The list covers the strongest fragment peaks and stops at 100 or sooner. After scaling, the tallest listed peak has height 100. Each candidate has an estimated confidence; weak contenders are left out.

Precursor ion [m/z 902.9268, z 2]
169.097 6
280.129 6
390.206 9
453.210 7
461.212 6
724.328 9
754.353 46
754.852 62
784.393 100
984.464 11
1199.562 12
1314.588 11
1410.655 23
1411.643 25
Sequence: EPAPPNGSAAEPPAEAGSR
Chance of being right: 90%
Modified residues: none
Elemental formula: C75H117N23O29
Calculated mass: 1803.8388 Da
Cleavages seen: 6 of 18
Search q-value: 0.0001
Order not shown by the fragments: E1-A3, P5-N6, G7-A9, A10-E11, P12-E15, A16-R19
Ions assigned: y8 (784.393), y16^2 M+1 (754.852), y16^2 (754.353), y15 (1410.655), y13 (1199.562), y10 (984.464), y4 (390.206), PPNGS internal (453.210), b3-H2O (280.129), PA internal (169.097)

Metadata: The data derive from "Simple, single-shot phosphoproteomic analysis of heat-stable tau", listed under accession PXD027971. Organisms in this study: Macaca mulatta and Rattus norvegicus. Enzyme: trypsin. Instrument: Q Exactive.